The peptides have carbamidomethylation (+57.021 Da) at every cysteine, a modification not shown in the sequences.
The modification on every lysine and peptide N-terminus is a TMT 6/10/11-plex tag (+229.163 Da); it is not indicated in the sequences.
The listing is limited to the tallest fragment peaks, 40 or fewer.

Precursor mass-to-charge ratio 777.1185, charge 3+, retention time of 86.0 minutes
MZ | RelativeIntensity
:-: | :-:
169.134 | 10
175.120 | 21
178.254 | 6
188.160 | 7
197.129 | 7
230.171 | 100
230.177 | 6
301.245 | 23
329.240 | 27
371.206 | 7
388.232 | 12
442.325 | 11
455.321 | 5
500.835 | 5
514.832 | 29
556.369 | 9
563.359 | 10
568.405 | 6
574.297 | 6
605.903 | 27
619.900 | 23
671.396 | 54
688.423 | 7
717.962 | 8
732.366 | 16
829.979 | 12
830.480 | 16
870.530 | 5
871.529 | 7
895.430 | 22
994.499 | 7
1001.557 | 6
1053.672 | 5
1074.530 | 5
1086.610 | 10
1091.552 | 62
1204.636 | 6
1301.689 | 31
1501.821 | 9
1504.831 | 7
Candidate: VLNDKPLPVYGTGENVR
Match confidence: secure
Modifications: only the fixed ones | Chemical formula: C99[13C]8H175N25[15N]2O30 | Precursor error: +5.6 ppm | Intensity explained: 84% | Bonds covered: 13 of 16 | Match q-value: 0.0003 | Source protein: dTDP-glucose 4,6-dehydratase (Dhaf_4468, B8FVR9) | Organism: Desulfitobacterium hafniense | Precursor neutral mass: 2328.334 Da | Cleavage: one end was not made by the enzyme | Order not fixed by the main ion series: G11-T12, G13-E14, N15-V16
Fragment ions: 175.120 y1, 388.232 y3, 574.297 y5, 732.366 y7, 895.430 y8, 994.499 y9, 1091.552 y10, 1204.636 y11, 1301.689 y12, 829.979 y13++, 329.240 b1, 442.325 b2, 556.369 b3, 671.396 b4, 514.832 b5++, 563.359 b6++, 619.900 b7++, 717.962 b9++, 371.206 y3-NH3, 1074.530 y10-NH3, 301.245 a1, 169.134 int(PV-CO), 197.129 int(PV), 455.321 int(KP), 568.405 int(KPL), 230.171 cleaved tag, 830.480 y13++ 13C

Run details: Sample from Desulfitobacterium hafniense DCB-2. Desulfitobacterium hafniense strain DCB-2 was grown in six conditions (pyruvate fermentation and five respiratory combinations of electron donors: pyruvate, lactate, H2; and acceptors: fumarate, the organohalide 3-chloro-4-hydroxyphenylacetate) to identify proteins linked to each energy metabolism. Triplicate cultures (18 samples) were split over two TMT10plex sets with a pooled bridge channel, each set fractionated into 12 OFF-Gel fractions. Conditions of this sample: strain: DCB-2; material: cells; extract: OFF-Gel peptide fraction; fraction: 06. The peptides come from proteins digested with trypsin. The fragmentation method was HCD, and the measurements were made on Orbitrap Fusion Lumos.